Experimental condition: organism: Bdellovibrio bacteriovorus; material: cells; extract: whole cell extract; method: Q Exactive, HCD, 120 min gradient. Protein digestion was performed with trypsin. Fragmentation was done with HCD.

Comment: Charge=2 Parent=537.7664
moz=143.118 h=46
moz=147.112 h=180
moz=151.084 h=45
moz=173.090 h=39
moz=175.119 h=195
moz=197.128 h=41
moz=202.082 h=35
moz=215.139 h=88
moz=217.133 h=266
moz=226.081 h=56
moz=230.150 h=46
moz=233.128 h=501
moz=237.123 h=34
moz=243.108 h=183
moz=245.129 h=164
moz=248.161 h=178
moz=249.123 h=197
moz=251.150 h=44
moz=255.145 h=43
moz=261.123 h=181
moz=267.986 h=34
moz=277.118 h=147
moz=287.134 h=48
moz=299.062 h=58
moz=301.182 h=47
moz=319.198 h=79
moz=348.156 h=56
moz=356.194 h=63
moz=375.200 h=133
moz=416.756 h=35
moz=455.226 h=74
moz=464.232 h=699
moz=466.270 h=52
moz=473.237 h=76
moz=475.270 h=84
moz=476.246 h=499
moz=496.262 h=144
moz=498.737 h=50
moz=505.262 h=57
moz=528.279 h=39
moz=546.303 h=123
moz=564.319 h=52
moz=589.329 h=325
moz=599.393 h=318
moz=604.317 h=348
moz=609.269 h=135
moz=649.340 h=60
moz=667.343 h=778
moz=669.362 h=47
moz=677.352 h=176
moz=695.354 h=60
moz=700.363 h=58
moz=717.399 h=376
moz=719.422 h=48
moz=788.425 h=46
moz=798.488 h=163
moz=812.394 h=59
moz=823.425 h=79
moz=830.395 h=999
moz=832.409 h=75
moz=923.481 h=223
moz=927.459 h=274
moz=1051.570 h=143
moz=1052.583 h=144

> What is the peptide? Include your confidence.
FPYSNFATK
How sure: 0.99

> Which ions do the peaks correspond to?
667.343: y6 | 464.232: y8^2 | 233.128: internal-PY-28 | 927.459: y8 | 217.133: a2 | 261.123: internal-PY | 147.112: y1 | 248.161: y2 | 245.129: b2 | 609.269: b5 | 319.198: y3 | 455.226: y8-18^2 | 812.394: y7-18 | 348.156: internal-PYS | 466.270: y4 | 230.150: y2-18 | 202.082: internal-SN
Another precursor seems to contribute: EILHAMQAQITAER (3+), giving 175.119: y1 | 375.200: y3 | 476.246: y4 | 589.329: y5 | 695.354: b6 | 788.425: y7